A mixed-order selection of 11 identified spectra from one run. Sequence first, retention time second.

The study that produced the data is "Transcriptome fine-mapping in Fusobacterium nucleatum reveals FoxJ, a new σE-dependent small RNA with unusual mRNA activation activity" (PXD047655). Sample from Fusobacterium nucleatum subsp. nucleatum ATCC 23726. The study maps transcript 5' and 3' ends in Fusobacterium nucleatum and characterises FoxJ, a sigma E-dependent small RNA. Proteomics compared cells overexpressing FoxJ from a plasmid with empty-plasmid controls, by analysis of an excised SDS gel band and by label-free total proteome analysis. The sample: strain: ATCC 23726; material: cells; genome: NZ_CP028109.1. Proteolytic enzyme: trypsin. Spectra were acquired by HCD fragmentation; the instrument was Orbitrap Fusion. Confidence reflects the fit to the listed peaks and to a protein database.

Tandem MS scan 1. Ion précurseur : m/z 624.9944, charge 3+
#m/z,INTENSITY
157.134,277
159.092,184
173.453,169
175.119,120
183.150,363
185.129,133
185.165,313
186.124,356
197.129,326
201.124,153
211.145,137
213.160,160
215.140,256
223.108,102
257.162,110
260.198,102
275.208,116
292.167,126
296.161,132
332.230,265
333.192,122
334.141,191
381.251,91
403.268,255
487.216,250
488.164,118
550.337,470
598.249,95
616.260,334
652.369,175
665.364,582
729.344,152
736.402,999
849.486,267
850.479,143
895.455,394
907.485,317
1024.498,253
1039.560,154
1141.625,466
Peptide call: (pyro)-QIALKDAGDELADFAGKK, 0.99
Annotated peaks: internal-IA-CO 157.134, internal-IA 185.129, internal-GK 186.124, a2 197.129, internal-AGK 257.162, y2 275.208, b3 296.161, y3 332.230, internal-ADF 334.141, y4 403.268, y5 550.337, b6 652.369, y6 665.364, y7 736.402, y8 849.486, b9 895.455, b10 1024.498
Elution time: 94.7 minutes

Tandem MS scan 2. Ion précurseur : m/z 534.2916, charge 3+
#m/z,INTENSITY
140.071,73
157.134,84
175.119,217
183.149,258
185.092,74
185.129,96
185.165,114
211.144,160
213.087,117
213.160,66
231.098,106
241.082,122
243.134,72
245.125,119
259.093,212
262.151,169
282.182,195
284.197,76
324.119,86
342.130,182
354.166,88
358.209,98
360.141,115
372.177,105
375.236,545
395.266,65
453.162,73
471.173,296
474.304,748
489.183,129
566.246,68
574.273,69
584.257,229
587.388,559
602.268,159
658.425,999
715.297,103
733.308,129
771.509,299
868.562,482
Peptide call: ETEELMPLALVLSR, 0.99
Annotated peaks: internal-LA-CO 157.134, y1 175.119, internal-PL-CO 183.149, internal-LA 185.129, internal-LV-CO 185.165, internal-PL 211.144, b2-H2O 213.087, internal-LV 213.160, b2 231.098, internal-EE-H2O 241.082, internal-EL 243.134, y2-NH3 245.125, internal-EE 259.093, y2 262.151, internal-PLA 282.182, internal-ALV 284.197, b3-H2O 342.130, internal-EEL-H2O 354.166, y3-NH3 358.209, b3 360.141, internal-EEL 372.177, y3 375.236, internal-PLAL 395.266, b4-H2O 471.173, y4 474.304, b4 489.183, a5 574.273, b5-H2O 584.257, y5 587.388, b5 602.268, y6 658.425, b6-H2O 715.297, b6 733.308, y7 771.509, y8 868.562
Elution time: 129.1 minutes

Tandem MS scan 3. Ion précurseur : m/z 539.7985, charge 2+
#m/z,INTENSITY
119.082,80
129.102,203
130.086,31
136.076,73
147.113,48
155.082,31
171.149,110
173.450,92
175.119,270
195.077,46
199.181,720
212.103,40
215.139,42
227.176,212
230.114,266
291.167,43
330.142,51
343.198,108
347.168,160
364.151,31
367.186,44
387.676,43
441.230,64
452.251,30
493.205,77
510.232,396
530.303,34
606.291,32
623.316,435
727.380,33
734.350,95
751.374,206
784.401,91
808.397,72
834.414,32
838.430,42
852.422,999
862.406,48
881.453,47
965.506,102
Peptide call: LITQLYGDR, 0.99
Annotated peaks: imm(Y) 136.076, y1 175.119, a2 199.181, internal-TQ-H2O 212.103, internal-IT 215.139, b2 227.176, internal-TQ 230.114, y3-NH3 330.142, internal-ITQ 343.198, y3 347.168, y6-H2O^2+ 367.186, y4-NH3 493.205, y4 510.232, y5-NH3 606.291, y5 623.316, y6-NH3 734.350, y6 751.374, y7-H2O 834.414, y7 852.422, y8 965.506
Probable second peptide in the scan: VVPGFQYAAK [z=2] - y1 147.113, y4 452.251, y6 727.380, y7 784.401, y8 881.453
Elution time: 66.8 minutes

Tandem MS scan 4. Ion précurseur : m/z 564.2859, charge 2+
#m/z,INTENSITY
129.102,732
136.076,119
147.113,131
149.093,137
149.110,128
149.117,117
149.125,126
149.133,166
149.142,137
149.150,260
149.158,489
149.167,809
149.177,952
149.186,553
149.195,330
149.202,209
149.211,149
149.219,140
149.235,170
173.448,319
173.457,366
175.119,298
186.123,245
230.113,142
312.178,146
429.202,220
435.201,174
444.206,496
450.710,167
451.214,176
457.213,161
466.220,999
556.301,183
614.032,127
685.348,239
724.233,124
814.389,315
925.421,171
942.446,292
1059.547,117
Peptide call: GKQEEIMHR, 0.99
Annotated peaks: y1 175.119, b2 186.123, y2 312.178, y4 556.301, b6 685.348, y6 814.389, y7-NH3 925.421, y7 942.446
Elution time: 28.0 minutes

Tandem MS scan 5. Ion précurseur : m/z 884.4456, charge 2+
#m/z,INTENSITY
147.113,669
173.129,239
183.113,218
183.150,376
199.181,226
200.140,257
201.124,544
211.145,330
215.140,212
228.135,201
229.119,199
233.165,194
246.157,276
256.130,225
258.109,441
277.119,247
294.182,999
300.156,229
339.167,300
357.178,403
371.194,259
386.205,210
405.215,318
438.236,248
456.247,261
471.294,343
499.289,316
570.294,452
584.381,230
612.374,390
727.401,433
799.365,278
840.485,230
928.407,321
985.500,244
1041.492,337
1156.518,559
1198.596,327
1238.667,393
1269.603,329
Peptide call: KAGELIDIENDFEFK, 0.99
Annotated peaks: y1 147.113, b2-NH3 183.113, b2 200.140, internal-ID-CO 201.124, internal-ID 229.119, internal-AGE 258.109, internal-FE 277.119, y2 294.182, internal-GEL 300.156, internal-IEN-H2O 339.167, internal-IEN 357.178, internal-AGEL 371.194, b4 386.205, y3-H2O 405.215, a5 471.294, b5 499.289, y4 570.294, a6 584.381, b6 612.374, b7 727.401, y6 799.365, b8 840.485, y7 928.407, y8 1041.492, y9 1156.518, b11 1198.596, y10 1269.603
Elution time: 100.0 minutes

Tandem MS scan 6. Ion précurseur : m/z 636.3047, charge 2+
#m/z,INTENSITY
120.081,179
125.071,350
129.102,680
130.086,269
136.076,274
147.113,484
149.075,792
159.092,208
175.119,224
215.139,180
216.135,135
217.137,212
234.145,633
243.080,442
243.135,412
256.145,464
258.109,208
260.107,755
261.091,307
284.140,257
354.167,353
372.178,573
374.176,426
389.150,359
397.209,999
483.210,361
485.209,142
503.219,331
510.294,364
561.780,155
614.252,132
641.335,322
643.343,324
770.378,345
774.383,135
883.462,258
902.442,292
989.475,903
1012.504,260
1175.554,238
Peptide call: MQEIEMIYSK, 0.99
Annotated peaks: y1-H2O 129.102, y1-NH3 130.086, imm(Y) 136.076, y1 147.113, internal-EI-CO 215.139, y2-H2O 216.135, y2 234.145, b2-NH3 243.080, internal-EI 243.135, internal-QE 258.109, b2 260.107, internal-EM 261.091, internal-EIE-H2O 354.167, internal-EIE 372.178, internal-IEM 374.176, b3 389.150, y3 397.209, b4-NH3 485.209, internal-EIEM 503.219, y4 510.294, y9-H2O^2+ 561.780, b5-NH3 614.252, y5 641.335, y6 770.378, y7 883.462, y8 1012.504
Elution time: 76.1 minutes

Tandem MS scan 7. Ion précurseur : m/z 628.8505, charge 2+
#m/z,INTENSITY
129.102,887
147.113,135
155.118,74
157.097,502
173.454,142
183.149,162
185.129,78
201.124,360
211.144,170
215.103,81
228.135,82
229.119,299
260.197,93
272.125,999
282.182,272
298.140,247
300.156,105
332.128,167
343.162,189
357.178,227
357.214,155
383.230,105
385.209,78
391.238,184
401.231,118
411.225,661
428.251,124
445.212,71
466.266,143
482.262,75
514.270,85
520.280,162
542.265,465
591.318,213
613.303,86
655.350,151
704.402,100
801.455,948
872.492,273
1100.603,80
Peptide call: GVDLAPLAEMIK, 0.99
Annotated peaks: a2 129.102, y1 147.113, b2 157.097, internal-PL-CO 183.149, internal-LA 185.129, internal-DL-CO 201.124, internal-PL 211.144, internal-VD 215.103, internal-DL 229.119, y2 260.197, b3 272.125, internal-LAP 282.182, internal-DLA 300.156, internal-AEM 332.128, a4 357.214, b4 385.209, y3 391.238, y7^2+ 401.231, internal-PLAE 411.225, internal-LAEM 445.212, y4 520.280, internal-PLAEM 542.265, y5 591.318, internal-PLAEMI 655.350, y6 704.402, y7 801.455, y8 872.492, y10 1100.603
Elution time: 112.2 minutes

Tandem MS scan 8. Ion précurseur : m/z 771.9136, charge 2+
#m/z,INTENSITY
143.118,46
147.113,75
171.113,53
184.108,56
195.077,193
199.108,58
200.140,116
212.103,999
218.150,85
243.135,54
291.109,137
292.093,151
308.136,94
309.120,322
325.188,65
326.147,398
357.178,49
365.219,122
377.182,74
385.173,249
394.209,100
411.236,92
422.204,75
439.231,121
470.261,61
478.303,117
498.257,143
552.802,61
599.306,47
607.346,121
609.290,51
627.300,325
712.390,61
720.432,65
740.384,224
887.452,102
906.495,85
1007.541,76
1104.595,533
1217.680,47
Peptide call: NPNIPTGEIEIFAK, 0.99
Annotated peaks: y1 147.113, internal-PT-CO 171.113, a2 184.108, b2-NH3 195.077, internal-PT 199.108, y2-H2O 200.140, b2 212.103, y2 218.150, internal-EI 243.135, b3-H2O 308.136, b3-NH3 309.120, internal-PNI 325.188, b3 326.147, y3 365.219, internal-PTGE 385.173, a4 411.236, b4-NH3 422.204, b4 439.231, y4 478.303, internal-PTGEI 498.257, y10^2+ 552.802, y5 607.346, internal-PTGEIE 627.300, y6 720.432, y8 906.495, y9 1007.541, y10 1104.595, y11 1217.680
Elution time: 97.1 minutes

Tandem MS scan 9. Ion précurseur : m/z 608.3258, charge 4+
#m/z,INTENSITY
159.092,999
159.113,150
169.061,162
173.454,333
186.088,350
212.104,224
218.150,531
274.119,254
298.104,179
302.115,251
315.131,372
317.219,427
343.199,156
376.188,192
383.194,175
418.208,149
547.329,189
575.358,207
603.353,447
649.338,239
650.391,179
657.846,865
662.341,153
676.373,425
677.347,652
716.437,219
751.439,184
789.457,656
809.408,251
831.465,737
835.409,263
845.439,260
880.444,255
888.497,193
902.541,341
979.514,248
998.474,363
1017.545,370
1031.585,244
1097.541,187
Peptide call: KVDFLLDWVPNTNHTGLYVAK, 0.99
Annotated peaks: imm(W) 159.092, y3^2+ 159.113, internal-PN 212.104, y2 218.150, internal-DW-CO 274.119, internal-DW 302.115, y3 317.219, b3 343.199, internal-DFL 376.188, a5 575.358, b5 603.353, y12-NH3^2+ 649.338, y6 650.391, y12^2+ 657.846, b6 716.437, y7 751.439, b7 831.465, y8 888.497, b8 1017.545
Probable second peptide in the scan: KMGFVNPAVAFSEALDK [z=3] - y6 662.341, b6 677.347, y7 809.408, b8 845.439, y8 880.444, y9 979.514
Elution time: 107.8 minutes

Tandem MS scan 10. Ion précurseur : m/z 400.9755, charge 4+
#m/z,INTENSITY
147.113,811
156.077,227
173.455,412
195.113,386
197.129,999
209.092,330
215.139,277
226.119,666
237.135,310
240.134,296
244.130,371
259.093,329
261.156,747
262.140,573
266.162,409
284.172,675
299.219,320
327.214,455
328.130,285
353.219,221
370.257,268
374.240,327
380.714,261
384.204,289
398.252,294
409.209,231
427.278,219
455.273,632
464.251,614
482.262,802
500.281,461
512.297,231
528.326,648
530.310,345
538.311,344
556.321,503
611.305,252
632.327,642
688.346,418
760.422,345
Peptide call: EIKEEVLKEEINK, 0.98
Annotated peaks: y1 147.113, a2 215.139, y2-NH3 244.130, y2 261.156, b3-H2O 353.219, y3 374.240, y6^2+ 380.714, b4-H2O 482.262, b5-H2O 611.305, y5 632.327, y6 760.422
Probable second peptide in the scan: RGIAGTIFVHK [z=3] - y2 284.172, b3 327.214, b4 398.252, b5 455.273, y4 530.310, b6 556.321
Elution time: 58.5 minutes

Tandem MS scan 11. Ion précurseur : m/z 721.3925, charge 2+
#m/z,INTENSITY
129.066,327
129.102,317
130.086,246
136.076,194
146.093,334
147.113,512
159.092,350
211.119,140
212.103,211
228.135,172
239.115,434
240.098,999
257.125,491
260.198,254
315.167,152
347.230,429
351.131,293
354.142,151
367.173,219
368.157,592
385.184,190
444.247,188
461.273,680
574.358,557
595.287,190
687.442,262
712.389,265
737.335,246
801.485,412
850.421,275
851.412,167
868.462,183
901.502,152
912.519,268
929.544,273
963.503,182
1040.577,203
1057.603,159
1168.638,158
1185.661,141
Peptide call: QQQQQNLLNSLK, 0.99
Annotated peaks: y1-H2O 129.102, y1-NH3 130.086, y1 147.113, internal-NL 228.135, b2-H2O 239.115, b2-NH3 240.098, b2 257.125, y2 260.198, internal-LNS 315.167, y3 347.230, b3-H2O 367.173, b3-NH3 368.157, b3 385.184, y4-NH3 444.247, y4 461.273, y5 574.358, y6 687.442, parent-H2O^2+ 712.389, b6-H2O 737.335, y7 801.485, b7-H2O 850.421, y8-NH3 912.519, y8 929.544, b8-H2O 963.503, y9-NH3 1040.577, y9 1057.603, y10-NH3 1168.638, y10 1185.661
Elution time: 73.0 minutes